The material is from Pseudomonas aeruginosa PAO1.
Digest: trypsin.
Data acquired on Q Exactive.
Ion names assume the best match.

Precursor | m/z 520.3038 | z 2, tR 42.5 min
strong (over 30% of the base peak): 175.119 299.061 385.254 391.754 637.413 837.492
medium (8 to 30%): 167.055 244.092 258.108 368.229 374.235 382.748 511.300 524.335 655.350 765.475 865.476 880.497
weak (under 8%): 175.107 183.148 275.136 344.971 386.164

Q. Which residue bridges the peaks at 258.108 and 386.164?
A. The two peaks differ by 128.056; this matches glutamine (Q), residue mass 128.059.

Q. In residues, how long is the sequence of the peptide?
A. Number of residues: 9.

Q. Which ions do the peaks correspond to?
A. {"y1": 175.119, "DQ internal": 244.092, "b3": 258.108, "y3-NH3": 368.229, "y3": 385.254, "b4": 386.164, "y6++": 391.754, "parent-H2O++": 511.300, "y4-NH3": 524.335, "y5-NH3": 637.413, "b6": 655.350, "y6-NH3": 765.475, "a8": 837.492, "b8": 865.476, "y7-NH3": 880.497}

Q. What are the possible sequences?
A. AADQLRPIR
Posterior probability: 98%

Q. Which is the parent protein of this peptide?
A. Ribonuclease PH (rph, P50597), residues 8 to 16.

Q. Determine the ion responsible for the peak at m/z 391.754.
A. That peak, m/z 391.754, is y6++: the last 6 residues (QLRPIR), charge 2+.